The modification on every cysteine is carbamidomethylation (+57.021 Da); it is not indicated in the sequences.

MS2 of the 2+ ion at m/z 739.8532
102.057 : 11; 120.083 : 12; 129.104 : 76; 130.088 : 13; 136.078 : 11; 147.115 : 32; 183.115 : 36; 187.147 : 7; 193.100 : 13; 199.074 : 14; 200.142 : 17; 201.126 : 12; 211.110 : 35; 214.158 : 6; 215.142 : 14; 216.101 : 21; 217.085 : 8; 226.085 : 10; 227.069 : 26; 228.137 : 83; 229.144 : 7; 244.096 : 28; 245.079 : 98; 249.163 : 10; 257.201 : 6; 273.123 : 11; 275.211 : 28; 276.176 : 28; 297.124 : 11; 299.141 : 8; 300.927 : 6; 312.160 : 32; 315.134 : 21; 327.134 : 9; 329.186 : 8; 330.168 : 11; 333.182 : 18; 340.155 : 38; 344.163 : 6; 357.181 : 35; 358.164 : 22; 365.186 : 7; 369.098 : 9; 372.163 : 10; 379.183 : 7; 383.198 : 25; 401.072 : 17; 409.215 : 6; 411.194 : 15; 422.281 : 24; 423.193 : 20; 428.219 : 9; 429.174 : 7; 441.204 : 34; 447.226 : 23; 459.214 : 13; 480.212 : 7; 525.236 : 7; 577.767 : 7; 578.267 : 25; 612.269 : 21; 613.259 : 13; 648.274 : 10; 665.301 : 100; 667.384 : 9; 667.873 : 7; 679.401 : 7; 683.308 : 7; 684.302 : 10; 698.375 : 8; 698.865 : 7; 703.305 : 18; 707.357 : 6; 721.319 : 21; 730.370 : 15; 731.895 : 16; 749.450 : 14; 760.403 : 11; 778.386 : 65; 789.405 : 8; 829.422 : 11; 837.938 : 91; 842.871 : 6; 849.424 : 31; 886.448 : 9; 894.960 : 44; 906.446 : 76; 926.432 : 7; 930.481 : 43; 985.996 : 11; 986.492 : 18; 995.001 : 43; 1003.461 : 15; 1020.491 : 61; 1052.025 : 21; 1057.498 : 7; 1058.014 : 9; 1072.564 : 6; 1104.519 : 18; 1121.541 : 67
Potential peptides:
* EDITNGAISMNGEK - 0.99
Formula: C59H99N17O25S | Share of listed intensity explained: 45% | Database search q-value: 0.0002 | Organism: Carnobacterium maltaromaticum | Precursor neutral mass: 1477.692 Da | Order taken from the database: E1-D2, G12-E13
Annotation: 102.057: a1 | 129.104: y1-H2O | 130.088: y1-NH3 | 147.115: y1 | 217.085: a2 | 227.069: b2-H2O | 245.079: b2 | 273.123: internal TNG | 329.186: internal ITN | 330.168: a3 | 333.182: y3 | 340.155: b3-H2O | 344.163: internal TNGA | 358.164: b3 | 441.204: b4-H2O | 447.226: y4 | 459.214: b4 | 578.267: y5 | 612.269: b6-H2O | 613.259: b6-NH3 | 648.274: y6-NH3 | 665.301: y6 | 683.308: b7-H2O | 778.386: y7 | 849.424: y8 | 906.446: y9 | 1003.461: y10-NH3 | 1020.491: y10 | 1104.519: y11-NH3 | 1121.541: y11

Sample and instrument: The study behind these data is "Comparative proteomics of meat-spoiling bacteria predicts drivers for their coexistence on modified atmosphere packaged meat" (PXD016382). The sample: material: bacterial cells; medium: meat simulation medium; time: exponential growth phase. Proteolysis was carried out with trypsin. Instrument = Q Exactive HF-X; fragmentation = HCD.